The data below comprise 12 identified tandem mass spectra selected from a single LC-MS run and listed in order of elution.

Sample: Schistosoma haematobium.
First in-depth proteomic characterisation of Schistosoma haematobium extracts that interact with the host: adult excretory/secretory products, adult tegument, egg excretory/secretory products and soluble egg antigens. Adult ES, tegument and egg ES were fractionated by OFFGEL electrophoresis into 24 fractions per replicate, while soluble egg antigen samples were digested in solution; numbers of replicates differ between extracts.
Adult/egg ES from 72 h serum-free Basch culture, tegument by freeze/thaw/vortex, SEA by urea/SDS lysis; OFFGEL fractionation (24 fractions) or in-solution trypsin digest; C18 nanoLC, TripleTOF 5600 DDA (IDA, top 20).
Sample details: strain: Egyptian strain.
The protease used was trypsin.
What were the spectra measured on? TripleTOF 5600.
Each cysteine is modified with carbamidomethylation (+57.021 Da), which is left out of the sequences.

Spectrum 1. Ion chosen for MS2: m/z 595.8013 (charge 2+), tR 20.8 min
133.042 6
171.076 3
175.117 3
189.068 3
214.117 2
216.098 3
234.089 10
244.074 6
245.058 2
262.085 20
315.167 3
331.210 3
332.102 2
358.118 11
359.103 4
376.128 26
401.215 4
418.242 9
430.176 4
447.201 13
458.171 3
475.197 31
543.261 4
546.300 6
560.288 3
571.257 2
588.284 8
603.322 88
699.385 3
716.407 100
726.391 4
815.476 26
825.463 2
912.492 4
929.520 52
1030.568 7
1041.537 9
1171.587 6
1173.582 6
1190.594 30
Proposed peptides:
  CTNVIGQSGVR, firm, 99%
Precursor mass error: +0.6 ppm | Share of listed intensity explained: 91% | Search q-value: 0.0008 | Measured neutral mass: 1189.588 Da
Annotated peaks: 175.12 y1; 331.21 y3; 418.24 y4; 546.30 y5; 603.32 y6; 716.41 y7; 815.48 y8; 929.52 y9; 1030.57 y10; 262.09 b2; 376.13 b3; 475.20 b4; 588.28 b5; 401.22 y4-17; 699.39 y7-17; 912.49 y9-17; 244.07 b2-18; 358.12 b3-18; 359.10 b3-17; 458.17 b4-17; 571.26 b5-17; 133.04 a1; 234.09 a2; 447.20 a4; 560.29 a5; 1190.59 prec; 214.12 int. NV; 216.10 int. TN; 315.17 int. TNV

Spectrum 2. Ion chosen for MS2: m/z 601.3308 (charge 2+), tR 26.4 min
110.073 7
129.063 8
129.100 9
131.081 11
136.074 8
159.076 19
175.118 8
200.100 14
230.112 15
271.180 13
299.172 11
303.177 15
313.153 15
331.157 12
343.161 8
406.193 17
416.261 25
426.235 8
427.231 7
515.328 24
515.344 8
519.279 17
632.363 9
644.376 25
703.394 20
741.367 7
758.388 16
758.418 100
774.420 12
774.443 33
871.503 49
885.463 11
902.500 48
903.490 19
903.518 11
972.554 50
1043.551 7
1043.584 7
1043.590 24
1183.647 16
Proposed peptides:
  SAATLNEVIQR, firm, 99%
Precursor mass error: +0.7 ppm | Share of listed intensity explained: 53% | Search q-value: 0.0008 | Measured neutral mass: 1200.647 Da
Annotated peaks: 175.12 y1; 303.18 y2; 416.26 y3; 515.33 y4; 644.38 y5; 758.42 y6; 871.50 y7; 972.55 y8; 1043.58 y9; 159.08 b2; 230.11 b3; 331.16 b4; 313.15 b4-18; 426.24 b5-18; 131.08 a2; 343.16 int. NEV

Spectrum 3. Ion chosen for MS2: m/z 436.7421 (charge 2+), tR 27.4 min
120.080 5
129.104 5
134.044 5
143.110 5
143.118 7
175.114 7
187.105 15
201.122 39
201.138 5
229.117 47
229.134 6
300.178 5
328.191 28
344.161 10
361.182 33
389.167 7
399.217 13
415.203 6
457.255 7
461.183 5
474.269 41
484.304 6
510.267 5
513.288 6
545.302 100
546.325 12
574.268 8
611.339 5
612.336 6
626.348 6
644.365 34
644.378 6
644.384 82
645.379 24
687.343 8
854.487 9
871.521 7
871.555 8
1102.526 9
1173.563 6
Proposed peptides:
  DLVALGER, good, 90%
Precursor mass error: -7.7 ppm | Share of listed intensity explained: 49% | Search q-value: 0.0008 | Measured neutral mass: 871.470 Da
Annotated peaks: 361.18 y3; 474.27 y4; 545.30 y5; 644.38 y6; 229.12 b2; 328.19 b3; 399.22 b4; 344.16 y3-17; 201.12 a2

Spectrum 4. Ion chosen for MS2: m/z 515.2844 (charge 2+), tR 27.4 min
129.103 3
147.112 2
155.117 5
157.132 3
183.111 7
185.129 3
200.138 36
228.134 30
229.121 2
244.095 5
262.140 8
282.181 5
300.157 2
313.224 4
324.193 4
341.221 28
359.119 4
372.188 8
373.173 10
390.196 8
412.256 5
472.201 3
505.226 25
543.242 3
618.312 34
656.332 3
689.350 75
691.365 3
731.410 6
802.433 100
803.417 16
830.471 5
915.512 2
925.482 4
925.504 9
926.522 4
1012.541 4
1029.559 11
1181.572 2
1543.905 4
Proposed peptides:
  NLLAIDQDK, firm, 99%
Precursor mass error: +3.9 ppm | Share of listed intensity explained: 83% | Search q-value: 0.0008 | Measured neutral mass: 1028.554 Da
Annotated peaks: 147.11 y1; 262.14 y2; 390.20 y3; 505.23 y4; 618.31 y5; 689.35 y6; 802.43 y7; 915.51 y8; 228.13 b2; 341.22 b3; 412.26 b4; 129.10 y1-18; 372.19 y3-18; 373.17 y3-17; 324.19 b3-17; 200.14 a2; 313.22 a3; 1029.56 prec; 157.13 int. LA-28; 185.13 int. LA; 244.10 int. DQ; 300.16 int. AID; 359.12 int. DQD; 472.20 int. IDQD

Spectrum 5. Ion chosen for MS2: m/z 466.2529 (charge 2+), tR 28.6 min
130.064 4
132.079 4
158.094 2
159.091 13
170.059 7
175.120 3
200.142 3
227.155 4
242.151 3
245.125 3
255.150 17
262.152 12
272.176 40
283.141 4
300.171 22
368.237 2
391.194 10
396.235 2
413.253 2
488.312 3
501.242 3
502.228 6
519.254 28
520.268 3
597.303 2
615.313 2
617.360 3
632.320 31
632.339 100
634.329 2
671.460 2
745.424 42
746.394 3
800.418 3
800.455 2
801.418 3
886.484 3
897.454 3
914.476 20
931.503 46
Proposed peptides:
  WLLQESR, firm, 99%
Precursor mass error: -1.1 ppm | Share of listed intensity explained: 72% | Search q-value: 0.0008 | Measured neutral mass: 930.491 Da
Annotated peaks: 175.12 y1; 262.15 y2; 391.19 y3; 519.25 y4; 632.34 y5; 745.42 y6; 300.17 b2; 413.25 b3; 158.09 y1-17; 245.13 y2-17; 501.24 y4-18; 502.23 y4-17; 615.31 y5-17; 272.18 a2; 931.50 prec; 242.15 int. LQ; 159.09 imm. W

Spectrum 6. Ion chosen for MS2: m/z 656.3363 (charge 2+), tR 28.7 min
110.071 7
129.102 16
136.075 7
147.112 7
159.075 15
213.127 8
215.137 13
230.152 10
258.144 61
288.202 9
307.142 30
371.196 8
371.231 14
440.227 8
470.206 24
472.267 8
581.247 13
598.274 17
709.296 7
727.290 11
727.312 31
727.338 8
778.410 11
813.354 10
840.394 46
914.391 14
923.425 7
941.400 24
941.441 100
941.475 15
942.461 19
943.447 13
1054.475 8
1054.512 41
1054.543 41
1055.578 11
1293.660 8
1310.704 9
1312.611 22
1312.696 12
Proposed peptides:
  TGVITLEQYCK, firm, 99%
Precursor mass error: +3.1 ppm | Share of listed intensity explained: 62% | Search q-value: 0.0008 | Measured neutral mass: 1310.658 Da
Annotated peaks: 147.11 y1; 307.14 y2; 470.21 y3; 598.27 y4; 727.31 y5; 840.39 y6; 941.44 y7; 1054.51 y8; 159.08 b2; 258.14 b3; 371.23 b4; 129.10 y1-18; 581.25 y4-17; 709.30 y5-18; 923.43 y7-18; 230.15 a3; 215.14 int. IT; 136.08 imm. Y

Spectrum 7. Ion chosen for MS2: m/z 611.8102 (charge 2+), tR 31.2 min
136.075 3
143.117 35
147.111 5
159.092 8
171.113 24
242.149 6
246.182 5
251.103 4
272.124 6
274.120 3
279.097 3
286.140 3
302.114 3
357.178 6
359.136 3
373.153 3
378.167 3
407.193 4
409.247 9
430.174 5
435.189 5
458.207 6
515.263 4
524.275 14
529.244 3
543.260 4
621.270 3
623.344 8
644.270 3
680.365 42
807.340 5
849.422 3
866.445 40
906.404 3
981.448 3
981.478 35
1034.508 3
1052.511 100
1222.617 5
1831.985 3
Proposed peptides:
  AVADWGVDYVK, firm, 99%
Precursor mass error: +2.3 ppm | Share of listed intensity explained: 94% | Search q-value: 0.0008 | Measured neutral mass: 1221.606 Da
Annotated peaks: 147.11 y1; 246.18 y2; 409.25 y3; 524.28 y4; 623.34 y5; 680.37 y6; 866.45 y7; 981.48 y8; 1052.51 y9; 171.11 b2; 242.15 b3; 357.18 b4; 543.26 b5; 849.42 y7-17; 1034.51 y9-18; 143.12 a2; 515.26 a5; 1222.62 prec; 251.10 int. DY-28; 272.12 int. GVD; 274.12 int. DW-28; 279.10 int. DY; 286.14 int. VAD; 302.11 int. DW; 359.14 int. DWG; 373.15 int. ADW; 378.17 int. VDY; 430.17 int. ADWG; 435.19 int. GVDY; 458.21 int. DWGV; 136.08 imm. Y; 159.09 imm. W

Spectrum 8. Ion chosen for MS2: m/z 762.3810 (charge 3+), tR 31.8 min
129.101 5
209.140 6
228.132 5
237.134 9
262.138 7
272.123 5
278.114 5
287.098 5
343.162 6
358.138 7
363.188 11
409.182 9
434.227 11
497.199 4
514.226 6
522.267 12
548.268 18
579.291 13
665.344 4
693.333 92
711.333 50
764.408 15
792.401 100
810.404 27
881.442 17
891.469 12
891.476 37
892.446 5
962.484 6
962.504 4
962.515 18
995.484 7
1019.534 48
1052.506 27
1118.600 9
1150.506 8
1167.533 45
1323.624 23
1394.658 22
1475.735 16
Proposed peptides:
  HVGDLGNVVAGVDGNAVYNATDK, firm, 99%
Precursor mass error: +5.6 ppm | Share of listed intensity explained: 89% | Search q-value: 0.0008 | Measured neutral mass: 2284.121 Da
Annotated peaks: 262.14 y2; 363.19 y3; 434.23 y4; 548.27 y5; 711.33 y6; 810.40 y7; 881.44 y8; 995.48 y9; 1052.51 y10; 1167.53 y11; 1323.62 y13; 1394.66 y14; 237.13 b2; 409.18 b4; 522.27 b5; 579.29 b6; 693.33 b7; 792.40 b8; 891.47 b9; 962.50 b10; 1019.53 b11; 1118.60 b12; 1475.74 b16; 129.10 y1-18; 1150.51 y11-17; 209.14 a2; 665.34 a7; 764.41 a8; 272.12 int. VGD; 278.11 int. YN; 287.10 int. DGN; 343.16 int. GDLG; 358.14 int. DGNA

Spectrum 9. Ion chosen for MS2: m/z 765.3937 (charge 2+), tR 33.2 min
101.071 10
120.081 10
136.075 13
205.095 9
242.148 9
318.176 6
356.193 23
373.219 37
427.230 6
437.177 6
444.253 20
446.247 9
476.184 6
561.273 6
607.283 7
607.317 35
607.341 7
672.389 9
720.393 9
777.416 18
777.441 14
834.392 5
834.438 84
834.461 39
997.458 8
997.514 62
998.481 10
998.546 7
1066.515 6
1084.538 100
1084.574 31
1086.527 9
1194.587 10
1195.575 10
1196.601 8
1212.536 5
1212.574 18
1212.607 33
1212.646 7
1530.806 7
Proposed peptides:
  FGIQSYGGIYAPTR, firm, 99%
Precursor mass error: +3.5 ppm | Share of listed intensity explained: 73% | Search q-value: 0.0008 | Measured neutral mass: 1528.773 Da
Annotated peaks: 373.22 y3; 444.25 y4; 607.32 y5; 720.39 y6; 777.42 y7; 834.44 y8; 997.51 y9; 1084.54 y10; 1212.61 y11; 205.10 b2; 318.18 b3; 446.25 b4; 1086.53 b10; 356.19 y3-17; 427.23 y4-17; 1066.52 y10-18; 1194.59 y11-18; 1195.58 y11-17; 242.15 int. IQ; 101.07 imm. Q; 120.08 imm. F; 136.08 imm. Y

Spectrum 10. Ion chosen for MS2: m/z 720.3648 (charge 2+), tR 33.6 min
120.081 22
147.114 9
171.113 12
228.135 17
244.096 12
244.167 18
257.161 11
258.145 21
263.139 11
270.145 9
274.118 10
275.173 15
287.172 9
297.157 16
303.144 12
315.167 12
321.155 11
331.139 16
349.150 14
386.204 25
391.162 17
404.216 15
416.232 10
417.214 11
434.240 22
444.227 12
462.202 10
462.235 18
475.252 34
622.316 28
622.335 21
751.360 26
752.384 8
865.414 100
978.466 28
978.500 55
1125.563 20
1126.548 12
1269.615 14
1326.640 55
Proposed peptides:
  IGGSFINEFAEQK, firm, 99%
Precursor mass error: +4.0 ppm | Share of listed intensity explained: 78% | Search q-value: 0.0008 | Measured neutral mass: 1438.715 Da
Annotated peaks: 147.11 y1; 275.17 y2; 404.22 y3; 475.25 y4; 622.32 y5; 751.36 y6; 865.41 y7; 978.50 y8; 1125.56 y9; 1269.62 y11; 1326.64 y12; 171.11 b2; 228.14 b3; 315.17 b4; 462.24 b5; 257.16 y2-18; 258.15 y2-17; 386.20 y3-18; 297.16 b4-18; 444.23 b5-18; 287.17 a4; 434.24 a5; 244.10 int. NE; 349.15 int. GGSF; 391.16 int. NEF; 462.20 int. NEFA; 120.08 imm. F

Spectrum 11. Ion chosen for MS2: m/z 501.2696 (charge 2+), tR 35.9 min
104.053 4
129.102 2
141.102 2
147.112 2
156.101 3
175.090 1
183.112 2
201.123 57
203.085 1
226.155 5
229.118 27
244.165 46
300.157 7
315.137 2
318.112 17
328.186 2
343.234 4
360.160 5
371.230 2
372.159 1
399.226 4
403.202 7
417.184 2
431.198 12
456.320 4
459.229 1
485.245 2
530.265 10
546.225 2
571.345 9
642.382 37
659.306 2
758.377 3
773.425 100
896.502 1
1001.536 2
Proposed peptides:
  DIMADLVPK, firm, 99%
Precursor mass error: -1.7 ppm | Share of listed intensity explained: 93% | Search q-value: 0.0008 | Measured neutral mass: 1000.525 Da
Annotated peaks: 147.11 y1; 244.17 y2; 343.23 y3; 456.32 y4; 571.35 y5; 642.38 y6; 773.43 y7; 229.12 b2; 360.16 b3; 431.20 b4; 546.23 b5; 659.31 b6; 758.38 b7; 129.10 y1-18; 226.16 y2-18; 201.12 a2; 403.20 a4; 1001.54 prec; 175.09 int. MA-28; 203.09 int. MA; 300.16 int. ADL; 318.11 int. MAD; 328.19 int. DLV; 399.23 int. ADLV; 104.05 imm. M

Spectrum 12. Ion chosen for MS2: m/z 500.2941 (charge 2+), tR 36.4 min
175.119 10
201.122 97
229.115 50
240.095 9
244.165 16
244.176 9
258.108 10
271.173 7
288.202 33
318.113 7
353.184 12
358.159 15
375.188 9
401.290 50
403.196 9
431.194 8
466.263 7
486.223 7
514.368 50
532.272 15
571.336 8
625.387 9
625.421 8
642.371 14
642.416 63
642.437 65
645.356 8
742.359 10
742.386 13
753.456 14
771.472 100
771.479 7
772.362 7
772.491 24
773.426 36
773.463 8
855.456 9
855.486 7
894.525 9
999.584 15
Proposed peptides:
  DLEQIILR, firm, 99%
Precursor mass error: -2.4 ppm | Share of listed intensity explained: 61% | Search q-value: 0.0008 | Measured neutral mass: 998.574 Da
Annotated peaks: 175.12 y1; 288.20 y2; 401.29 y3; 514.37 y4; 642.44 y5; 771.47 y6; 229.12 b2; 358.16 b3; 486.22 b4; 271.17 y2-17; 753.46 y6-18; 201.12 a2; 999.58 prec; 258.11 int. EQ